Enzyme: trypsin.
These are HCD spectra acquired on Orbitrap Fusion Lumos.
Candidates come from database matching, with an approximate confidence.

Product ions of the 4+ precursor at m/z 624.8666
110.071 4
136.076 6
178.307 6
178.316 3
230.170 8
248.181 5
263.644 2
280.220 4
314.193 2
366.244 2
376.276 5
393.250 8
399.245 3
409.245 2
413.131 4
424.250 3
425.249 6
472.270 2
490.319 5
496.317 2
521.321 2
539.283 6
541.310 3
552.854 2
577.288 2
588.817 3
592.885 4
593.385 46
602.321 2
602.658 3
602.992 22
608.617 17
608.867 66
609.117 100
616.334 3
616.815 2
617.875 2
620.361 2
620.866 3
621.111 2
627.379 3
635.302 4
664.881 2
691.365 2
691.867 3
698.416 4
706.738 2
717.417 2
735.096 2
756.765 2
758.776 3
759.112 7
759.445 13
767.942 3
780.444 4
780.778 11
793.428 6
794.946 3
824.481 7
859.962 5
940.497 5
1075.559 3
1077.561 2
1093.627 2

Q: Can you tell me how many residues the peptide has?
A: 13 residues in total.

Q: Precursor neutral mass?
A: 2495.437 Da, from (m/z − 1.00728) × 4.

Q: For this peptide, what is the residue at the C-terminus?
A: K, that is, lysine.

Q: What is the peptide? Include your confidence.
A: [+229.1629]-K[+229.1629]M[+15.9949]DLTAEELK[+229.1629]EEK[+229.1629], 0.99

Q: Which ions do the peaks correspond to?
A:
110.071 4 ?
136.076 6 ?
178.307 6 ?
178.316 3 ?
230.170 8 cleaved tag
248.181 5 ?
263.644 2 ?
280.220 4 ?
314.193 2 ?
366.244 2 ?
376.276 5 y1
393.250 8 ?
399.245 3 ?
409.245 2 ?
413.131 4 ?
424.250 3 ?
425.249 6 b3(2+)
472.270 2 ?
490.319 5 ?
496.317 2 y4(2+)
521.321 2 ?
539.283 6 ?
541.310 3 ?
552.854 2 y5(2+)
577.288 2 ?
588.817 3 ?
592.885 4 ?
593.385 46 ?
602.321 2 ?
602.658 3 ?
602.992 22 ?
608.617 17 ?
608.867 66 y6-17(2+)
609.117 100 ?
616.334 3 ?
616.815 2 ?
617.875 2 ?
620.361 2 p-18(4+)
620.866 3 ?
621.111 2 ?
627.379 3 ?
635.302 4 ?
664.881 2 ?
691.365 2 ?
691.867 3 ?
698.416 4 ?
706.738 2 ?
717.417 2 y8(2+)
735.096 2 ?
756.765 2 ?
758.776 3 ?
759.112 7 ?
759.445 13 ?
767.942 3 y9(2+)
780.444 4 ?
780.778 11 ?
793.428 6 ?
794.946 3 ?
824.481 7 y10(2+)
859.962 5 ?
940.497 5 ?
1075.559 3 ?
1077.561 2 ?
1093.627 2 ?

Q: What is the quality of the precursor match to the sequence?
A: m/z calculated: 624.8655. Resulting error: +1.8 ppm.

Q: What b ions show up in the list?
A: b3.

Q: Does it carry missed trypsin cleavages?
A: Missed cleavage count: 2; located after K1 and K10.

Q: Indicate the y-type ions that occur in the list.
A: y1, y4, y5, y8, y9 and y10.